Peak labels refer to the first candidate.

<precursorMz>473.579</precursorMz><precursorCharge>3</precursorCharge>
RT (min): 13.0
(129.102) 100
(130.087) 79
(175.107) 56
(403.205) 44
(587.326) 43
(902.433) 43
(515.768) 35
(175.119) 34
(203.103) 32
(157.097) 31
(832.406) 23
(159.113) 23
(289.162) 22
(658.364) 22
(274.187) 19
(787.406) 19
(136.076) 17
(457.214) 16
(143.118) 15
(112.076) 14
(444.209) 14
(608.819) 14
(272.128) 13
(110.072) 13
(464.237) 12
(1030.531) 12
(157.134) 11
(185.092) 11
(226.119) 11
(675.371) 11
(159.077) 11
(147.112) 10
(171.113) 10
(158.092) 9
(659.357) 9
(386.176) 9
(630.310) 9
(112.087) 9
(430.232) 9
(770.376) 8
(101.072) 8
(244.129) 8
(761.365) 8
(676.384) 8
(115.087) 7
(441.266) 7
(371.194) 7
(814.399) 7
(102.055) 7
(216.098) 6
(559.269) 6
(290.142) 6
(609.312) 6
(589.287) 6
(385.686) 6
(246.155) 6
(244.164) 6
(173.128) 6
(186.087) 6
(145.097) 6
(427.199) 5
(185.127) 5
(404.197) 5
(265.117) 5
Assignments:
* 175.119 = y(1) +R
* 289.162 = y(2) +N
* 403.205 = y(3) +N
* 587.326 = y(5) +IA
* 658.364 = y(6) +A
* 787.406 = y(7) +E
* 902.433 = y(8) +D
* 1030.531 = y(9) +K
* 515.768 = y(9) 2+
* 608.819 = y(11) 2+ +SV
* 203.103 = b(2) +TT
* 761.365 = b(7)
* 832.406 = b(8) +A
* 158.092 = y(1)-NH3
* 386.176 = y(3)-NH3
* 457.214 = y(4)-NH3
* 770.376 = y(7)-NH3
* 185.092 = b(2)-H2O
* 272.128 = b(3)-H2O
* 371.194 = b(4)-H2O
* 814.399 = b(8)-H2O
* 175.107 = a(2)
* 157.134 = int. AI-CO
* 185.127 = int. AI
* 186.087 = int. AN
* 244.129 = int. KD
* 430.232 = int. SVKD
* 444.209 = int. KDEA
* 102.055 = Imm-E
* 112.087 = Imm-R-NH3
Call: TTSVKDEAIANNR - very high
Modifications: none; Formula: C57H99N19O23; Share of listed intensity explained: 53%; Bonds covered: 9 of 12; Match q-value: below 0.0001; Protein: Isoleucine--tRNA ligase (ileS, Q1CZ22); Residues: 441-453; Precursor neutral mass: 1417.715 Da

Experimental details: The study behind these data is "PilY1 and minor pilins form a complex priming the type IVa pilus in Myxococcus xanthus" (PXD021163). The specimen is from Myxococcus xanthus DK 1622. Conditions of this sample: strain: DK1622 derivative. Digestion of the proteins employed trypsin. Measurements were performed with Q Exactive as the instrument.